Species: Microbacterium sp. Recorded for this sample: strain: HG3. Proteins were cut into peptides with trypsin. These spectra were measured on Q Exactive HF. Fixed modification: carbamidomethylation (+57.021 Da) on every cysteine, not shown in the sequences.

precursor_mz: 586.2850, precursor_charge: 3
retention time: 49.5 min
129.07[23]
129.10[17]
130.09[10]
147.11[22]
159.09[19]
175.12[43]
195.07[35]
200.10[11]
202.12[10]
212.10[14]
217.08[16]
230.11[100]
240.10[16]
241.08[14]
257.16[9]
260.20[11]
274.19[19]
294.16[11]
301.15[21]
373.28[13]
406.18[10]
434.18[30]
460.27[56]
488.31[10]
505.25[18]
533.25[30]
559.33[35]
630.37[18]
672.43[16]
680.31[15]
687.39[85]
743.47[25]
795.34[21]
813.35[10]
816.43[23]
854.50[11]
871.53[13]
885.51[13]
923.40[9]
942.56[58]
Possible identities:
1. EQGHVFDQEGAVWVR	0.99
Explained intensity: 62%
Order taken from the database: E1-D7
Fragment matches: 175.12 = y1 +R; 274.19 = y2 +V; 460.27 = y3 +W; 559.33 = y4 +V; 630.37 = y5 +A; 687.39 = y6 +G; 816.43 = y7 +E; 813.35 = b7; 257.16 = y2-NH3; 240.10 = b2-H2O; 241.08 = b2-NH3; 434.18 = b4-H2O; 533.25 = b5-H2O; 680.31 = b6-H2O; 795.34 = b7-H2O; 923.40 = b8-H2O; 230.11 = a2; 129.07 = int GA; 294.16 = int GHV; 159.09 = W immonium
Another precursor seems to contribute: TQAQAAIDLIK (2+), giving 147.11 = y1; 260.20 = y2; 301.15 = b3; 373.28 = y3; 488.31 = y4; 672.43 = y6; 743.47 = y7; 871.53 = y8; 942.56 = y9